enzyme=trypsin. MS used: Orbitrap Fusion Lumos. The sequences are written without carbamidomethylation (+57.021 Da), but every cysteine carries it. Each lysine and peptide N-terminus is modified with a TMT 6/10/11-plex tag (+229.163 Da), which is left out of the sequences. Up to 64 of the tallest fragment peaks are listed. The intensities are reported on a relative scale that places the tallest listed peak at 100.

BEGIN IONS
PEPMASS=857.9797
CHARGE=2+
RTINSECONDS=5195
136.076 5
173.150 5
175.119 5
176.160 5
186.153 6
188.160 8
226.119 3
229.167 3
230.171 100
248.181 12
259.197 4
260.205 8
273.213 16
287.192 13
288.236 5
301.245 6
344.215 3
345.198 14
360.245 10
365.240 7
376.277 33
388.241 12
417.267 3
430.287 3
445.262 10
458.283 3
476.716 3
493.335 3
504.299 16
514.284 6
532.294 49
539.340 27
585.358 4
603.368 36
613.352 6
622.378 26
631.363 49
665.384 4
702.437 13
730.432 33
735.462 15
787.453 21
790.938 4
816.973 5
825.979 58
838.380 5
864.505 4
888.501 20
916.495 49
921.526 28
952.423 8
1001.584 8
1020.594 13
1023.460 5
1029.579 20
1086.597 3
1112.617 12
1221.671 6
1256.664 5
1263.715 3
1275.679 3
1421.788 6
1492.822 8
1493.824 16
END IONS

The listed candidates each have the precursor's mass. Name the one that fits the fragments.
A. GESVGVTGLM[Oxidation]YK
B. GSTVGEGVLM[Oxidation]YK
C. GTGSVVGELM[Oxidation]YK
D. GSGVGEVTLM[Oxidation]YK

Answer: C (GTGSVVGELM[Oxidation]YK). Totals of matched b and y ions: 5 for A, 6 for B, 11 for C and 5 for D.

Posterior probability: 99%
Identified fragments: imm(Y) (136.076) | whole tag (230.171) | a1 (259.197) | b1 (287.192) | a2 (360.245) | y1 (376.277) | b2 (388.241) | a3 (417.267) | b3 (445.262) | a4 (504.299) | b4-H2O (514.284) | b4 (532.294) | y2 (539.340) | a5 (603.368) | b5-H2O (613.352) | y3-CH4SO (622.378) | b5 (631.363) | a6 (702.437) | b6 (730.432) | y4-CH4SO (735.462) | b7 (787.453) | parent-CH4SO++ (825.979) | y5-CH4SO (864.505) | a8 (888.501) | b8 (916.495) | y6-CH4SO (921.526) | a9 (1001.584) | y7-CH4SO (1020.594) | b9 (1029.579) | b10-CH4SO (1112.617) | y10-CH4SO (1263.715) | b11-CH4SO (1275.679)